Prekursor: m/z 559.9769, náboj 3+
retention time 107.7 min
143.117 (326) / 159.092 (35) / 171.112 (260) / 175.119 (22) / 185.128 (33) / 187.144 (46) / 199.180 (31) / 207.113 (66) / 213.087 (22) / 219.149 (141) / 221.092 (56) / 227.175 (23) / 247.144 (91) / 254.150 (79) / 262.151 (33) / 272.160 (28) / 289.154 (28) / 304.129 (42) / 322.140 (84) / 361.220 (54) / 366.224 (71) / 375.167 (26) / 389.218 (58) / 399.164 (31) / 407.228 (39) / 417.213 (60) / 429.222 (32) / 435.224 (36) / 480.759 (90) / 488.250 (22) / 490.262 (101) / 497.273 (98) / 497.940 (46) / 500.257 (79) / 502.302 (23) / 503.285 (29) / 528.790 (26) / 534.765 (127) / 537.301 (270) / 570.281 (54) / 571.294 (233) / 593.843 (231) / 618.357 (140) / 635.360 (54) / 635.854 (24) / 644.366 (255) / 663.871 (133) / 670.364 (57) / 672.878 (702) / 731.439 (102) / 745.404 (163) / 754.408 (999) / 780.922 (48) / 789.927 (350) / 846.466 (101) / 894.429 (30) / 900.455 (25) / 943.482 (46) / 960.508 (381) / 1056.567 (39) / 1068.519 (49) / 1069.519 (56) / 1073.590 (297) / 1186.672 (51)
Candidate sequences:
* VAYGTIINDIKEVSR	99%
Modified residues: none | Formula: C74H124N20O24 | Precursor error: -0.5 ppm | Explained intensity: 78% | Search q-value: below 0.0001 | Source protein: PucR family transcriptional regulator (CLOSTASPAR_02610, C0D029) | Measured neutral mass: 1676.909 Da
Assigned peaks:
143.117 a_2
171.112 b_2
175.119 y_1
199.180 internal II-CO
221.092 internal YG
227.175 internal II
254.150 internal GTI-H2O
262.151 y_2
272.160 internal GTI
304.129 internal YGT-H2O
322.140 internal YGT
361.220 y_3
366.224 y_6^2
435.224 internal YGTI
480.759 y_8^2
490.262 y_4
528.790 y_9-NH3^2
537.301 y_9^2
593.843 y_10^2
618.357 y_5
635.360 y_11-H2O^2
635.854 y_11-NH3^2
644.366 y_11^2
663.871 y_12-H2O^2
672.878 y_12^2
731.439 y_6
745.404 y_13-H2O^2
754.408 y_13^2
780.922 y_14-H2O^2
789.927 y_14^2
846.466 y_7
943.482 y_8-NH3
960.508 y_8
1056.567 y_9-NH3
1073.590 y_9
1186.672 y_10

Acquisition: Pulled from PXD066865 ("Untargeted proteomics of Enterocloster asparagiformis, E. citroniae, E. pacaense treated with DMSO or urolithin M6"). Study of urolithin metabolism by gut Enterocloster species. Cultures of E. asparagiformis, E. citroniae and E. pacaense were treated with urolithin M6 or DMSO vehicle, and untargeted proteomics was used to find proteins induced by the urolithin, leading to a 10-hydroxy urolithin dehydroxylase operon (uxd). Sample details: material: cell lysate; treatment: vehicle (DMSO); time: 4 h. Enzymatic digestion was performed using trypsin. Data acquired on Orbitrap Fusion.